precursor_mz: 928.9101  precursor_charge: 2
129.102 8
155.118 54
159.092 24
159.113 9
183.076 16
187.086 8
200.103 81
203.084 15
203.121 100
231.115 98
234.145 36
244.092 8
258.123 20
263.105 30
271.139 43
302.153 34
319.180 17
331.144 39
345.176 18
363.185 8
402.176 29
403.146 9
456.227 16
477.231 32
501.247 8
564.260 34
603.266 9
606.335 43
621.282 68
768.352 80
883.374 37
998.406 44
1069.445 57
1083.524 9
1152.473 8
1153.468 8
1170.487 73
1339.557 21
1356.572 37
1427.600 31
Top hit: VMAQAWTADDFGSNESK
Estimated confidence: 99%
Lower-ranked matches: none close
Mods: none
Elemental formula: C79H117N21O29S
Matched intensity: 85%
Bond coverage: 14 of 16
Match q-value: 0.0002
Precursor neutral mass: 1855.806 Da
Order not fixed by the main ion series: V1-M2, S16-K17
Identified fragments:
129.102,y1-H2O
159.092,imm W
200.103,AQ internal
203.084,MA internal
203.121,a2
231.115,b2
234.145,y2
244.092,NE internal
258.123,AW internal
271.139,AQA internal
302.153,b3
331.144,MAQ internal
345.176,y3-H2O
363.185,y3
402.176,MAQA internal
403.146,TADD internal
477.231,y4
501.247,b5
564.260,y5
603.266,y6-H2O
621.282,y6
768.352,y7
883.374,y8
998.406,y9
1069.445,y10
1152.473,y11-H2O
1153.468,y11-NH3
1170.487,y11
1339.557,y12-NH3
1356.572,y12
1427.600,y13

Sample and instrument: The enzyme used for digestion was trypsin. The technique used to fragment the peptides was HCD.